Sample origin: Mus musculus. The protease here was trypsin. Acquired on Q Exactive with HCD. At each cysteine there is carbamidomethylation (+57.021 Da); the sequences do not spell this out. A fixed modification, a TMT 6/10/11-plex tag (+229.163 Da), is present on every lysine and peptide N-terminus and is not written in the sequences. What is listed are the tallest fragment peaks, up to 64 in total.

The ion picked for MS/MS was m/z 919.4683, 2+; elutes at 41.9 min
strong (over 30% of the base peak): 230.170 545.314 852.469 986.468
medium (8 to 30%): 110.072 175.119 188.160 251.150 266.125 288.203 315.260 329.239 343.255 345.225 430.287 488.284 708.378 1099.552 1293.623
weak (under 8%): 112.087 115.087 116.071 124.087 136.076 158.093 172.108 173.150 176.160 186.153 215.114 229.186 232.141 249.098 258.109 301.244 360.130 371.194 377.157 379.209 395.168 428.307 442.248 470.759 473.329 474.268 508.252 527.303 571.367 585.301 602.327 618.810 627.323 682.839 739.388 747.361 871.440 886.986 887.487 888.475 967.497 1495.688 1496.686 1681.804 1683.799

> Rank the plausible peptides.
1. LSDYYDIHQEIGR [0.99]

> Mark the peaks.
* 110.072 = immonium H
* 112.087 = immonium R-NH3
* 136.076 = immonium Y
* 158.093 = y1-NH3
* 175.119 = y1
* 215.114 = y2-NH3
* 230.170 = intact tag
* 232.141 = y2
* 251.150 = int IH
* 258.109 = int QE
* 266.125 = int HQ
* 315.260 = a1
* 343.255 = b1
* 345.225 = y3
* 371.194 = int QEI
* 377.157 = int HQE-H2O
* 379.209 = int IHQ
* 395.168 = int HQE
* 430.287 = b2
* 474.268 = y4
* 508.252 = int IHQE
* 527.303 = b3-H2O
* 545.314 = b3
* 585.301 = y5-NH3
* 602.327 = y5
* 618.810 = b8^2
* 682.839 = b9^2
* 708.378 = b4
* 739.388 = y6
* 747.361 = b10^2
* 852.469 = y7
* 871.440 = b5
* 967.497 = y8
* 986.468 = b6
* 1099.552 = b7
* 1293.623 = y10
* 1495.688 = y12
* 1496.686 = y12 iso1

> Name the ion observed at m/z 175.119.
The peak at m/z 175.119 is the ion y1, which here means the last residue (R), charge 1+.

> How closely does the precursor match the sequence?
The computed m/z is 919.4677; the error is therefore +0.6 ppm.